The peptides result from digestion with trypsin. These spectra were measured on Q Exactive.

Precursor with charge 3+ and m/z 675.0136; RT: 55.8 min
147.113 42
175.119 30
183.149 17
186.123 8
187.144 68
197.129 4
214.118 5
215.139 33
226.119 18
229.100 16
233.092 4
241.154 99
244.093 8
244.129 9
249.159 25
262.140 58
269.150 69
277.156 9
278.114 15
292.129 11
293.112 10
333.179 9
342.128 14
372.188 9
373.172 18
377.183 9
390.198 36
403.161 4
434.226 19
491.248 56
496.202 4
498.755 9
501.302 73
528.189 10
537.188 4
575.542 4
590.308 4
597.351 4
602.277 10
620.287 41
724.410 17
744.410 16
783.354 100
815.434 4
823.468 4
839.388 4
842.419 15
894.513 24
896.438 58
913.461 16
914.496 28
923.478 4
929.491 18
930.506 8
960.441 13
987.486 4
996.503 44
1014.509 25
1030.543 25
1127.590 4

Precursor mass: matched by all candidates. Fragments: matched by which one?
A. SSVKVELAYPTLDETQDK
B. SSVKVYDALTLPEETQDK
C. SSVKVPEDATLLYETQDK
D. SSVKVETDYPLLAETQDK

Which one? C, SSVKVPEDATLLYETQDK.

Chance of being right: 99%
Marked peaks: 147.11 -> y1+, 262.14 -> y2+, 390.20 -> y3+, 491.25 -> y4+, 620.29 -> y5+, 783.35 -> y6+, 896.44 -> y7+, 501.30 -> b5+, 842.42 -> b8+, 913.46 -> b9+, 1014.51 -> b10+, 1127.59 -> b11+, 244.13 -> y2-H2O+, 372.19 -> y3-H2O+, 373.17 -> y3-NH3+, 602.28 -> y5-H2O+, 996.50 -> b10-H2O+, 498.76 -> b10-H2O++, 187.14 -> int. TL-CO, 197.13 -> int. VP, 215.14 -> int. TL, 244.09 -> int. QD, 249.16 -> int. LY-CO, 277.16 -> int. LY, 293.11 -> int. YE, 342.13 -> int. PED